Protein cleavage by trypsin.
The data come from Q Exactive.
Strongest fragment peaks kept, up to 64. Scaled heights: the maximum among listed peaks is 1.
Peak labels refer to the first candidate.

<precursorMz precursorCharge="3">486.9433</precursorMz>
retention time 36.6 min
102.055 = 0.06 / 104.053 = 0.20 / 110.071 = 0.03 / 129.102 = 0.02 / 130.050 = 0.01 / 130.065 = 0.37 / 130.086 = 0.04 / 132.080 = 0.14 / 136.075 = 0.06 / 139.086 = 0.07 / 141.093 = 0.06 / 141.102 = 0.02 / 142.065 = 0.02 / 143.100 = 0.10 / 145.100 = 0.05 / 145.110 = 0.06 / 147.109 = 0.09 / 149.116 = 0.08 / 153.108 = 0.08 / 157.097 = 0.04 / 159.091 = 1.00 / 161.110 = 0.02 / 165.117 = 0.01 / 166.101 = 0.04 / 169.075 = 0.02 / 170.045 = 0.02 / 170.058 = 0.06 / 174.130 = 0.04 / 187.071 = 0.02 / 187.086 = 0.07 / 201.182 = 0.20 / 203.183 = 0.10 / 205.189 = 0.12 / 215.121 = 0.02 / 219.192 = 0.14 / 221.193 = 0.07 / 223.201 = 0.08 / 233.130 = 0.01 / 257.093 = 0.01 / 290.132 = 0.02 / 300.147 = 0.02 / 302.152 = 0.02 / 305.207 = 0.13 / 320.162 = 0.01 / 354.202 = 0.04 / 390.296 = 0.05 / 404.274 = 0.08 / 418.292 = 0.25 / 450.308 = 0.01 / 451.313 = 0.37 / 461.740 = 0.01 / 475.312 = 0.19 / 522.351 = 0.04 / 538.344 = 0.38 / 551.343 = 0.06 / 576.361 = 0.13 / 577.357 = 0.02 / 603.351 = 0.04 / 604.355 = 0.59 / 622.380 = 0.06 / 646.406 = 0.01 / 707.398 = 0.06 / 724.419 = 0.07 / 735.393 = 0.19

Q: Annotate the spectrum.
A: 102.055: imm(E), 104.053: imm(M), 159.091: imm(W), 305.207: cleaved tag, 354.202: y3-NH3++, 390.296: a1, 418.292: b1, 451.313: y1, 475.312: b2, 538.344: y2, 576.361: a3, 604.355: b3, 707.398: y3-NH3, 724.419: y3, 735.393: b4

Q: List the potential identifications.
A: (+304.21)-LGEMWSK(+304.21) [99%]

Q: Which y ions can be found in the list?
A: y1, y2 and y3.

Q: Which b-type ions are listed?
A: b1, b2, b3 and b4.

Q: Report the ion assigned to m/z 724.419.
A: The m/z 724.419 peak is y3, meaning the last 3 residues (WSK), charge 1+.